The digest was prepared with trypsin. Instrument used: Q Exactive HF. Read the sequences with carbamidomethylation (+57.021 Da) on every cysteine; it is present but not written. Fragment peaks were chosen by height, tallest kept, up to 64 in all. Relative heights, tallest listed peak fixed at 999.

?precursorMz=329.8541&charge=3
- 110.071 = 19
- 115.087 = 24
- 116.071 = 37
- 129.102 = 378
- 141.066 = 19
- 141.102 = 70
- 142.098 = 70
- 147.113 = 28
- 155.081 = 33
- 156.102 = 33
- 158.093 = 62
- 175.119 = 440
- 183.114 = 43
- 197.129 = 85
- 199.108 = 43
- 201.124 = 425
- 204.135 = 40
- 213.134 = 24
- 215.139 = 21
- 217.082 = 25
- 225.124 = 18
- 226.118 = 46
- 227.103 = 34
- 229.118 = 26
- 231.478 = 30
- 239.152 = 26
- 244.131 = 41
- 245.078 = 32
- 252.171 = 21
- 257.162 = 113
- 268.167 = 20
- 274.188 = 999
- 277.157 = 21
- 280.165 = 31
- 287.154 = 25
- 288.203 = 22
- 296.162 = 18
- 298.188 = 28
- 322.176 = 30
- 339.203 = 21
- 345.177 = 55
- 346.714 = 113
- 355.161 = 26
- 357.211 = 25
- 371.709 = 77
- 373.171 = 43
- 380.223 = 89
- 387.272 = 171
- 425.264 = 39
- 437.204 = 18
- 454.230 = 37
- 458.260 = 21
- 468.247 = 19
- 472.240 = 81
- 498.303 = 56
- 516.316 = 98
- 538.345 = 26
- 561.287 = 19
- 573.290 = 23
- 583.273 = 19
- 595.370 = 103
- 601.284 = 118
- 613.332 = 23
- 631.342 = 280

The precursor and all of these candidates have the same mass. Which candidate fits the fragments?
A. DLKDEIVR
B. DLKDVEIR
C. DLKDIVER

A, namely DLKDEIVR. Matched b and y ions stand at 10 for A, 8 for B and 7 for C.

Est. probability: 0.99
Fragment matches:
158.09,y1-NH3
175.12,y1
201.12,a2
217.08,int DE-CO
229.12,b2
244.13,int KD
245.08,int DE
257.16,y2-NH3
274.19,y2
339.20,b3-H2O
355.16,int KDE-H2O
357.21,b3
371.71,y6-NH3++
373.17,int KDE
380.22,y6++
387.27,y3
454.23,b4-H2O
472.24,b4
498.30,y4-H2O
516.32,y4
573.29,a5
583.27,b5-H2O
601.28,b5
613.33,y5-H2O
631.34,y5